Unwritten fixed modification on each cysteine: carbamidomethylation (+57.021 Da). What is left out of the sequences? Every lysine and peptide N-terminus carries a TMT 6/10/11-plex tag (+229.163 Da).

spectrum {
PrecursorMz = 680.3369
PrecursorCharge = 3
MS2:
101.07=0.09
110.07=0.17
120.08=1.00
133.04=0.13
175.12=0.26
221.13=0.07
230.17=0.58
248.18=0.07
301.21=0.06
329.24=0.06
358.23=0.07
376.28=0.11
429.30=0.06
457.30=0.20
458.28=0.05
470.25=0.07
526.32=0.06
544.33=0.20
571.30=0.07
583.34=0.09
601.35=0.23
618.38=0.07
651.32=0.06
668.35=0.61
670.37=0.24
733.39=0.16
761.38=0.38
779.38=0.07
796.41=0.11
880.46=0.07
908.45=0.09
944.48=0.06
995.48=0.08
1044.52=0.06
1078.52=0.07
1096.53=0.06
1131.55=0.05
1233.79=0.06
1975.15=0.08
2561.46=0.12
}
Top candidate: AGVSGCFSTFQPTTGHR, confident, 99%
Modifications: only the fixed ones
Mass error: -0.2 ppm
From protein: THAP domain-containing protein 11 (THAP11, Q96EK4)
Species: Homo sapiens
Observed mass: 2037.989 Da
Stretches of unproven order: T14-H16
Peak identities:
imm Q 101.07
imm H 110.07
imm F 120.08
imm C(cam) 133.04
y1 175.12
tag ion 230.17
b1 301.21
b2 358.23
a3 429.30
b3 457.30
y4 470.25
b4-H2O 526.32
b4 544.33
y5 571.30
b5-H2O 583.34
b5 601.35
y6-NH3 651.32
y6 668.35
a6 733.39
b6 761.38
y7-NH3 779.38
y7 796.41
a7 880.46
b7 908.45
b8 995.48
y9 1044.52
b9-H2O 1078.52
b9 1096.53
y10 1131.55

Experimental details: The sample was sourced from Homo sapiens. The sample: strain: iPSC line with NKX2-1 GFP and SFTPC tdTomato reporters; material: iPSC-derived alveolar epithelial type 2 cells; genotype: doxycycline-inducible KRAS G12D in AAVS1; extract: whole proteome; tmt mix: doxycycline vs vehicle. Protease: trypsin. Recorded on Q Exactive HF-X. Multiply charged fragments may be listed at their singly charged m/z, since the data were charge-deconvoluted.